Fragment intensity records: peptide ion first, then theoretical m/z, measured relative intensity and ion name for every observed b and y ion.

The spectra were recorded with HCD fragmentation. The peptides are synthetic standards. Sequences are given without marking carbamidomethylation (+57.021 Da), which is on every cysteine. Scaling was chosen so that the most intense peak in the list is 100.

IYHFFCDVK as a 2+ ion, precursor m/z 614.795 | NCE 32
[
147.113, 42 y1
246.181, 87 y2
277.155, 4 b2
361.208, 6 y3
414.214, 65 b3
476.721, 100 y7 2+
492.208, 2 b7 2+
521.239, 18 y4
558.253, 28 y8 2+
561.282, 13 b4
668.307, 47 y5
708.350, 4 b5
815.376, 91 y6
868.381, 3 b6
952.435, 53 y7
983.408, 25 b7
1082.476, 4 b8
1115.498, 10 y8
]

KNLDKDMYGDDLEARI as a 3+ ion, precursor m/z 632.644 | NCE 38
[
132.102, 7 y1
288.203, 10 y2
356.229, 6 b3
357.693, 14 b6 2+
359.240, 65 y3
471.256, 19 b4
488.283, 68 y4
599.351, 7 b5
601.367, 62 y5
713.338, 8 y12 2+
714.378, 7 b6
716.394, 56 y6
831.421, 27 y7
845.419, 6 b7
888.442, 100 y8
1051.505, 37 y9
1182.546, 14 y10
1297.573, 10 y11
1540.695, 3 y13
]

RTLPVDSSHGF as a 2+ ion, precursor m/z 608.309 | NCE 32
[
166.086, 10 y1
223.108, 6 y2
360.167, 30 y3
371.240, 15 b3
447.199, 4 y4
497.259, 26 b9 2+
525.770, 36 b10 2+
534.231, 13 y5
567.361, 10 b5
649.258, 4 y6
682.388, 49 b6
769.420, 18 b7
845.379, 11 y8
856.452, 100 b8
993.511, 6 b9
]

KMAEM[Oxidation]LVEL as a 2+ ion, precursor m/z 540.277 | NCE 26
[
132.102, 24 y1
261.145, 21 y2
360.213, 4 y3
360.675, 8 b6 2+
410.209, 11 b7 2+
474.730, 5 b8 2+
607.258, 16 b5
720.342, 74 b6
819.410, 100 b7
820.412, 31 y7
948.453, 41 b8
]

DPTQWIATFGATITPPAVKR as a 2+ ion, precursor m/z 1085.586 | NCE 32
[
175.119, 21 y1
442.193, 30 b4
628.273, 61 b5
667.425, 70 y6
741.357, 32 b6
768.473, 24 y7
812.394, 16 b7
864.993, 10 y16 2+
881.557, 10 y8
982.604, 25 y9
1028.073, 12 y19 2+
1110.663, 65 y11
1257.731, 51 y12
1358.779, 59 y13
1429.816, 100 y14
1542.900, 45 y15
1728.979, 10 y16
]

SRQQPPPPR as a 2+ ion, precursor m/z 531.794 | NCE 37
[
175.119, 43 y1
244.140, 24 b2
299.159, 32 b5 2+
347.685, 50 b6 2+
369.224, 11 y3
372.199, 15 b3
396.212, 15 b7 2+
466.277, 24 y4
500.258, 41 b4
563.330, 100 y5
597.310, 16 b5
691.389, 18 y6
819.447, 27 y7
888.469, 14 b8
]